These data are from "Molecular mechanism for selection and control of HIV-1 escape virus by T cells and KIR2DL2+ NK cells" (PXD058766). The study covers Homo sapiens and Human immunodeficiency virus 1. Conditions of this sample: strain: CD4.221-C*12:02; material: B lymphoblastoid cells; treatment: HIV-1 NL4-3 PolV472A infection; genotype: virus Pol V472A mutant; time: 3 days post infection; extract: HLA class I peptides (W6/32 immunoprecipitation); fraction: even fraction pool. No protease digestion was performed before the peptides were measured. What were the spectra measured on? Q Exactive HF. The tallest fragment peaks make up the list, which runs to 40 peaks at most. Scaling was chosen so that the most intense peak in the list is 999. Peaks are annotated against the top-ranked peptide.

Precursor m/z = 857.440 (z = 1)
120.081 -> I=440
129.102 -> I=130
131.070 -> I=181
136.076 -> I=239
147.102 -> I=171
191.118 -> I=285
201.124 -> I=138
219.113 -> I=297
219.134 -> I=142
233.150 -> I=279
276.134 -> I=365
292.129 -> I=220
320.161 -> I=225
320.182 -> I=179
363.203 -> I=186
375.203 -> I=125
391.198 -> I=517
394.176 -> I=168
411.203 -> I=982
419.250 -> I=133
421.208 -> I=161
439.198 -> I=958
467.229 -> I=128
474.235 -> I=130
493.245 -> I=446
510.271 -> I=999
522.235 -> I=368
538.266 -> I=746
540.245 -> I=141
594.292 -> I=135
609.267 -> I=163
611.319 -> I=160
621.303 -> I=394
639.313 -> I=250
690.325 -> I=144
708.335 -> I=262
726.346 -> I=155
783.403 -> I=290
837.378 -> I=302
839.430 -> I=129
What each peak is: 219.134 y2 +SI | 320.182 y3 +T | 419.250 y4 +V | 219.113 b2 +FA | 276.134 b3 +G | 439.198 b4 +Y | 538.266 b5 +V | 639.313 b6 +T | 726.346 b7 +S | 201.124 y2-H2O | 621.303 b6-H2O | 708.335 b7-H2O | 191.118 a2 | 411.203 a4 | 510.271 a5 | 611.319 a6 | 839.430 p-H2O | 292.129 int AGY | 320.161 int GYV | 391.198 int AGYV | 421.208 int GYVT | 120.081 imm. F | 136.076 imm. Y
Interpretation: FAGYVTSI
Probability correct: 0.99
Modified residues: none; Chemical formula: C41H60N8O12; Calculated mass: 856.4331 Da; Share of listed intensity explained: 71%; Protein match: Splicing factor 3B subunit 1 (SF3B1, O75533); Taxon: Homo sapiens